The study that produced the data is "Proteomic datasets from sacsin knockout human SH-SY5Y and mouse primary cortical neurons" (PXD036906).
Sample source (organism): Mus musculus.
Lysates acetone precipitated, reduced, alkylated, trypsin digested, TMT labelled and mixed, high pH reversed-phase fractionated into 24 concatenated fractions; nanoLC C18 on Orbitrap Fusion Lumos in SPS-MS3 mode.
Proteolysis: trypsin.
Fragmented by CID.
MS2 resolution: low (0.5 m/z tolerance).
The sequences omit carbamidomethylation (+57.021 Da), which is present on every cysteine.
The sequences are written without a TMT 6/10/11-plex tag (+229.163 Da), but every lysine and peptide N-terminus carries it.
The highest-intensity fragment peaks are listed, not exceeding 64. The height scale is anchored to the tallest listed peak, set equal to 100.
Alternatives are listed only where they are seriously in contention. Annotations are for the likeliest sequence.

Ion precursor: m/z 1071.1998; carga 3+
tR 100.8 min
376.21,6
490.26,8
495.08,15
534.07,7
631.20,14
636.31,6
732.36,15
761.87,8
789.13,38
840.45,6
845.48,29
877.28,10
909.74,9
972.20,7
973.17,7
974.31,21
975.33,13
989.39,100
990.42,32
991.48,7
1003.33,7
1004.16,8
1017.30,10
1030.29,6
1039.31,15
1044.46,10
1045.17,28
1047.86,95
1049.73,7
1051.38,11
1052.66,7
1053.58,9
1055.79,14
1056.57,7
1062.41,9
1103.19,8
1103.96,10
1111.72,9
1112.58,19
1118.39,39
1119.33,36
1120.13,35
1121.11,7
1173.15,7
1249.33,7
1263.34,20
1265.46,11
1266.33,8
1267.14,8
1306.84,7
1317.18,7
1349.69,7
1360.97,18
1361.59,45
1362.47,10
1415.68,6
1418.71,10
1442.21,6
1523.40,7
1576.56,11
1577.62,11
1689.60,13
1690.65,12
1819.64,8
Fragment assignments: 989.39: y6, 1047.86: b16 2+, 1361.59: b21 2+, 1118.39: y7, 789.13: b12 2+, 990.42: y6 isotope, 845.48: b13 2+ or b6, 974.31: b7, 495.08: y6 2+, 631.20: b4, 1689.60: b13, 975.33: b7 isotope, 1690.65: b13 isotope, 1265.46: y8, 1576.56: b12, 1577.62: b12 isotope, 1418.71: b22 2+, 1044.46: b8-NH3, 1111.72: b17 2+, 909.74: b14 2+, 490.26: y2, 1103.19: b17-H2O 2+, 761.87: y10 2+, 1266.33: y8 isotope, 1349.69: b10, 376.21: y1
Possible sequences:
1) MNGVTLESCQNIIEQFEPCLENK (0.99)
Matched intensity: 58%
Bonds covered: 11 of 22
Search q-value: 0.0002
Protein: 1-phosphatidylinositol 4,5-bisphosphate phosphodiesterase eta-2 (Plch2, A2AP18)
Location: 347-369
Protein's organism: Mus musculus